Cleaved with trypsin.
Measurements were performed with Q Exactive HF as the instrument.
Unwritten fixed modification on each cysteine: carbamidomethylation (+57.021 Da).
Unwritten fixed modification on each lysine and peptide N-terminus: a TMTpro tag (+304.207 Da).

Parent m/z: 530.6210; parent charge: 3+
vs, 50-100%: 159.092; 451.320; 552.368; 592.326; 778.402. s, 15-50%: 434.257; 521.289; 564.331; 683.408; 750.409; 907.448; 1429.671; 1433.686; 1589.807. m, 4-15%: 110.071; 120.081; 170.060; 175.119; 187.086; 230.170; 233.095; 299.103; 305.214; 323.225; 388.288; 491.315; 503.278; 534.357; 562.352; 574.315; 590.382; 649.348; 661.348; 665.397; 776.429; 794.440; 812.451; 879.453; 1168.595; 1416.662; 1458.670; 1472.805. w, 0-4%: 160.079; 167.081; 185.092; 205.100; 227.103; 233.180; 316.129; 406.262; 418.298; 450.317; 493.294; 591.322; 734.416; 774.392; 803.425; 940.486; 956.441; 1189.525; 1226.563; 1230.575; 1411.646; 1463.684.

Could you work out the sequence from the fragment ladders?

The precursor sits at m/z 530.6210 with charge 3+, so the neutral mass is 1588.841 Da.

Here is the y series, read from the C-terminus and starting from water plus a proton (19.018):
y1 451.320: +432.302 = K(+304.21)
y2 552.368: +101.048 = T
y3 683.408: +131.040 = M
y4 812.451: +129.043 = E
How far from the last y ion to MH+? 777.40 = unidentified residues

b ladder from the N-terminus, baseline proton = 1.007:
b1 434.257: +433.250 = E with the terminal +304.21
b2 521.289: +87.032 = S
b3 592.326: +71.037 = A
b4 778.402: +186.076 = W
b5 907.448: +129.046 = E
Between the last b ion and the whole peptide (MH+ - H2O): 664.39 = unidentified residues

The peptide ESAWEMTK is the match, with a theoretical mass of 1588.842 Da.

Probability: 99%
Annotation:
y1 451.320
y2 552.368
y3 683.408
y4 812.451
b1 434.257
b2 521.289
b3 592.326
b4 778.402
b5 907.448
y2-H2O 534.357
y3-H2O 665.397
y4-H2O 794.440
b2-H2O 503.278
b3-H2O 574.315
a1 406.262
a2 493.294
a3 564.331
a4 750.409
a5 879.453
internal MT-CO 205.100
internal MT 233.095
internal WE 316.129
immonium W 159.092
intact tag 305.214